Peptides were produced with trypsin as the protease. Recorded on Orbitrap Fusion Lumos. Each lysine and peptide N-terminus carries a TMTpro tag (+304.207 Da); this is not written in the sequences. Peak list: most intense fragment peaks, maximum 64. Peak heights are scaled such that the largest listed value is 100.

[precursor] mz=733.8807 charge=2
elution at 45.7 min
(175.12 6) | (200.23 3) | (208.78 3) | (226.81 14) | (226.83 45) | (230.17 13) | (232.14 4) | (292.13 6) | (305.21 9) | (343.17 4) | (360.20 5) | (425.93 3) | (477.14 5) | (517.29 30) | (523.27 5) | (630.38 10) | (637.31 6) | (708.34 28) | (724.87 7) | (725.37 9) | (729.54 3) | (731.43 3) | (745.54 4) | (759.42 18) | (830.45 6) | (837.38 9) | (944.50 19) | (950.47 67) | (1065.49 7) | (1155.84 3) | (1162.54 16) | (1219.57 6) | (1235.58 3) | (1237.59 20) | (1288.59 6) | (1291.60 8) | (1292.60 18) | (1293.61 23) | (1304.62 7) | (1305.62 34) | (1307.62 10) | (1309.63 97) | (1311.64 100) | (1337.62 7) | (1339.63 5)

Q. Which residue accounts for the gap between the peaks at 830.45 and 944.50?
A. The distance between the peaks is 114.05, which fits the residue mass of asparagine (N), 114.04.

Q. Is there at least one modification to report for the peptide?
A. No, there is none to report.

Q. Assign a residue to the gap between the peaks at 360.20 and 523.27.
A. The gap comes to 163.07. The residue that fits is tyrosine (Y), residue mass 163.06.

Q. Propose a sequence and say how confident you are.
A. PDIEANYQGR (confident, 99%)

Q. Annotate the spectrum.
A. 175.12 is y1 +R | 232.14 is y2 +G | 360.20 is y3 +Q | 523.27 is y4 +Y | 637.31 is y5 +N | 708.34 is y6 +A | 837.38 is y7 +E | 950.47 is y8 +I | 1065.49 is y9 +D | 517.29 is b2 +PD | 630.38 is b3 +I | 759.42 is b4 +E | 830.45 is b5 +A | 944.50 is b6 +N | 343.17 is y3-NH3 | 724.87 is precursor-H2O^2 | 725.37 is precursor-NH3^2 | 305.21 is whole tag

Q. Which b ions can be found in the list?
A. b2, b3, b4, b5 and b6.

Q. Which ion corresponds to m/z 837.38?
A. You are looking at y7 at m/z 837.38, which corresponds to the last 7 residues (EANYQGR), charge 1+.

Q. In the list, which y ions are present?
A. y1, y2, y3, y4, y5, y6, y7, y8 and y9.

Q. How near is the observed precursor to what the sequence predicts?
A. The calculated m/z equals 733.8816; accordingly, the error equals -1.2 ppm.